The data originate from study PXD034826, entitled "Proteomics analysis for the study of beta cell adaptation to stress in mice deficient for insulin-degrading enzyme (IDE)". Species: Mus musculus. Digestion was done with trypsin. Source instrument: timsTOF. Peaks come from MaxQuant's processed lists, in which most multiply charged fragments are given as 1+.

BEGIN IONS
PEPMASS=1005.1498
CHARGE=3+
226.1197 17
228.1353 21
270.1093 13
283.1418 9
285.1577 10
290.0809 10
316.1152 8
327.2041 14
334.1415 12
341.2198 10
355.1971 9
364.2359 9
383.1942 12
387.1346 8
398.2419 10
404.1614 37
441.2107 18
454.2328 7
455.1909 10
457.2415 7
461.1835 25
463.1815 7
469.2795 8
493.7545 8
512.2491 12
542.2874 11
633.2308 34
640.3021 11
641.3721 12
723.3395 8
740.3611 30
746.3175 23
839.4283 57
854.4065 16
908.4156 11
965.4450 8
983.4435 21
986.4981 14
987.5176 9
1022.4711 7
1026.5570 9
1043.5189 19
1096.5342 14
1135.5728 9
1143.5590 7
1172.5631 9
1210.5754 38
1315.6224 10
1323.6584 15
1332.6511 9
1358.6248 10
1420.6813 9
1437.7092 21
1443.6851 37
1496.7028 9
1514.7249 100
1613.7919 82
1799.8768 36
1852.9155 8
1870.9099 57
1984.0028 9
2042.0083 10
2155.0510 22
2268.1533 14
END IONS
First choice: LLHSPHQNVC(+57.02)EQAVWALGNIIGDGPQC(+57.02) - confident
Chemical formula: C130H201N39O40S2
Theoretical neutral mass: 3012.4334 Da
Intensity explained: 56%
Cleavages seen: 14 of 26
Neutral mass: 3012.428 Da
Termini: one end was not made by the enzyme
Peak identities:
226.12,int(PQ)
228.14,int(NI)
270.11,int(DGP)
283.14,int(GPQ)
285.16,int(LGN)
290.08,y2-NH3
341.22,int(NII)
364.24,b3
387.13,y3-NH3
398.24,int(LGNI)
404.16,y3
461.18,y4
633.23,y6
746.32,y7
1026.56,b9
1143.56,y11
1315.62,b11
1443.69,b12
1496.70,b13-H2O
1514.72,b13
1613.79,b14
1799.88,b15
1852.92,b16-H2O
1870.91,b16
1984.00,b17
2155.05,b19
2268.15,b20